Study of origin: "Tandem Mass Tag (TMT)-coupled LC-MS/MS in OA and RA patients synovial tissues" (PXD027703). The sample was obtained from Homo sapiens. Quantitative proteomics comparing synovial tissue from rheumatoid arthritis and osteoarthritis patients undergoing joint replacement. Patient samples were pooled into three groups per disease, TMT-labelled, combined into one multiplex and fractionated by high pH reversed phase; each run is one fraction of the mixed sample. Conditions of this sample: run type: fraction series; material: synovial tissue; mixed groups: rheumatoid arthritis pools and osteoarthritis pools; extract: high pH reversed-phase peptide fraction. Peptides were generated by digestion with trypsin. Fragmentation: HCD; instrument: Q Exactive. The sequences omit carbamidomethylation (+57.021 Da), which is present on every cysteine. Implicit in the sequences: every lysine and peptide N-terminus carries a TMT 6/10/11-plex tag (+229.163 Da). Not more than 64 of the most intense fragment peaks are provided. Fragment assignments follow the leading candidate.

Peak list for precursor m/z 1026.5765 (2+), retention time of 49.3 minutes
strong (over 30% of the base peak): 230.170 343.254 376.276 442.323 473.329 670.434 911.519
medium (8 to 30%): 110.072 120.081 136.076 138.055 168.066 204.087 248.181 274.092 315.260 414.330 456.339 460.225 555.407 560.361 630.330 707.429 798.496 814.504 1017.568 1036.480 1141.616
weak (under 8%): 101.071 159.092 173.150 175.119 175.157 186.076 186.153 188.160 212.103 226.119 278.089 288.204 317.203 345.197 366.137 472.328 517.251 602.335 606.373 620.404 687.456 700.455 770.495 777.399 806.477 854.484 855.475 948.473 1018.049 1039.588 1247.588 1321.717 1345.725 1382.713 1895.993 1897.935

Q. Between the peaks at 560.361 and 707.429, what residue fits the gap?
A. gap=147.068; residue=phenylalanine (F); residue mass=147.068

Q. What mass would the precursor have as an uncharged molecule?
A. 2051.138 Da, i.e. (m/z − 1.00728) × 2.

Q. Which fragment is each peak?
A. 101.07 Q immonium | 120.08 F immonium | 230.17 tag ion | 315.26 a1 | 343.25 b1 | 376.28 y1 | 414.33 a2 | 442.32 b2 | 473.33 y2 | 555.41 b3 | 560.36 y3 | 670.43 b4 | 707.43 y4 | 770.50 a5 | 798.50 b5 | 911.52 y6 | 1017.57 p-H2O++ | 1345.73 b10 | 1382.71 y10

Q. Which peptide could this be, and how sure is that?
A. LVIDQIDN(deam)GFFSPK (prob. 99%)

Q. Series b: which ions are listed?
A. b1, b2, b3, b4, b5 and b10.

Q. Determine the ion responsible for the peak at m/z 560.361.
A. You are looking at y3 at m/z 560.361, which corresponds to the last 3 residues (SPK), charge 1+.